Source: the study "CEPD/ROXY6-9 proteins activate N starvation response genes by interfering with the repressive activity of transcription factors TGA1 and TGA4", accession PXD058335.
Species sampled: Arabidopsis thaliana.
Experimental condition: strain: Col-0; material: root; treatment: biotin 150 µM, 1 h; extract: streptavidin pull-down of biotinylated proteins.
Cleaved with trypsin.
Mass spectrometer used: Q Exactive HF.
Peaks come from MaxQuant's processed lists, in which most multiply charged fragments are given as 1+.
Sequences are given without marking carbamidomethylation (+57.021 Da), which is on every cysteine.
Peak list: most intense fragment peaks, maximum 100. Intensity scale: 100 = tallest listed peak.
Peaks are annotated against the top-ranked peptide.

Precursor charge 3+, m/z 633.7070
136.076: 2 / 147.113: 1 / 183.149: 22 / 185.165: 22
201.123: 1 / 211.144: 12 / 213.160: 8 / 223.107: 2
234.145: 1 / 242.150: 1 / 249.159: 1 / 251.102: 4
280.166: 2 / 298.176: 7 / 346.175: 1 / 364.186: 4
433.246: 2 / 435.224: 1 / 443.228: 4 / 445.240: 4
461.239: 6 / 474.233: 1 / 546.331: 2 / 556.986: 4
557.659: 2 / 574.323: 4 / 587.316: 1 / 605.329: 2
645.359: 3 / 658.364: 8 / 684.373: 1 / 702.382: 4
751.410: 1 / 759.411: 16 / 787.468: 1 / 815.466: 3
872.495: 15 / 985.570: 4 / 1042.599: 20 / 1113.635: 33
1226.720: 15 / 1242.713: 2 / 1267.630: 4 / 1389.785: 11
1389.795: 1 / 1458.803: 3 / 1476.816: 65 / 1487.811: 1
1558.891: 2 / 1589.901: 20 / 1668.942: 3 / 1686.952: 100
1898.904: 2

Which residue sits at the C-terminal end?
Lysine, i.e. K.

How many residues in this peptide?
18 residues in total.

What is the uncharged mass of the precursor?
From (m/z − 1.00728) × 3 we get 1898.099 Da.

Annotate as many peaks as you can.
1686.952 = y16 | 1476.816 = y14 | 1113.635 = y11 | 183.149 = int PL-CO | 185.165 = a2 | 1589.901 = y15 | 1042.599 = y10 | 759.411 = y7 | 872.495 = y8 | 1226.720 = y12 | 211.144 = int PL | 1389.785 = y13 | 213.160 = b2 | 658.364 = y6 | 298.176 = int PLS | 461.239 = int PLSY | 574.323 = int PLSYI | 445.240 = y4 | 985.570 = y9 | 251.102 = int SY | 364.186 = int LSY | 1458.803 = y14-H2O | 1668.942 = y16-H2O | 645.359 = int PLSYIA | 280.166 = int PLS-H2O | 136.076 = imm Y | 223.107 = int SY-CO | 346.175 = int LSY-H2O | 201.123 = int LS | 147.113 = y1 | 435.224 = int SYIA | 234.145 = y2 | 242.150 = int IAG

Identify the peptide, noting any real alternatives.
LVPLSYIAGLLTGRPNSK (confident)